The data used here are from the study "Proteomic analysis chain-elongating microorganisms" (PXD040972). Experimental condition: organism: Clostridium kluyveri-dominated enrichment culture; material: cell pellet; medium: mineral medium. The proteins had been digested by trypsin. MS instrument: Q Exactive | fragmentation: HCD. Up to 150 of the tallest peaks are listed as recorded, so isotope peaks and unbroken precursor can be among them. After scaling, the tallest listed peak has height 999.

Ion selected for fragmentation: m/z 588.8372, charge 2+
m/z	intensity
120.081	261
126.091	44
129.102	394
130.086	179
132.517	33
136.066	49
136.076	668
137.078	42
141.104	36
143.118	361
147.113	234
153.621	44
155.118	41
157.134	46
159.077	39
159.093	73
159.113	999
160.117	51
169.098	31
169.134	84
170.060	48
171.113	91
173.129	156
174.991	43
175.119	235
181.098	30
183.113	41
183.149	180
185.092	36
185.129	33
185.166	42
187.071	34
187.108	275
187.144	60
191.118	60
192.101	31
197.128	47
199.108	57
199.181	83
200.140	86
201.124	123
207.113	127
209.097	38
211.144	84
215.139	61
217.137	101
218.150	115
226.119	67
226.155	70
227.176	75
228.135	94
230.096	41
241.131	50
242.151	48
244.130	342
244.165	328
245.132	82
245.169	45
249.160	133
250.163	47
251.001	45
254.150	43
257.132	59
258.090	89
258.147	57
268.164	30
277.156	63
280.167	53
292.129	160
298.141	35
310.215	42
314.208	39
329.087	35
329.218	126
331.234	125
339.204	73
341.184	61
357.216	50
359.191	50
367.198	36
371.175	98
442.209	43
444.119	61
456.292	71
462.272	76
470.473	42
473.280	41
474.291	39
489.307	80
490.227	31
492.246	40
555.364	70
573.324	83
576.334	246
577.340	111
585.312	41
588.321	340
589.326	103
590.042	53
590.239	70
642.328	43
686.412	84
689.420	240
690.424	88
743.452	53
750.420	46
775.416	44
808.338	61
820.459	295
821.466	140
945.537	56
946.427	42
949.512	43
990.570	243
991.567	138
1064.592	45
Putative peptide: SVGIMLSGTIAK (99%)
PTMs: none
Residues whose order the peaks leave open: S1-V2, G8-T9
Explained peaks:
- 129.10: y1-H2O
- 130.09: y1-NH3
- 147.11: y1
- 159.11: a2
- 160.12: a2 M+1
- 169.10: b2-H2O
- 187.11: b2
- 200.14: y2-H2O
- 201.12: y2-NH3
- 218.15: y2
- 226.12: b3-H2O
- 244.13: b3
- 245.13: b3 M+1
- 258.15: int(LSG)
- 314.21: y3-NH3
- 329.22: a4
- 331.23: y3
- 339.20: b4-H2O
- 357.22: b4
- 359.19: int(LSGT)
- 489.31: y5
- 576.33: y6
- 577.34: y6 M+1
- 689.42: y7
- 690.42: y7 M+1
- 820.46: y8
- 821.47: y8 M+1
- 990.57: y10
- 991.57: y10 M+1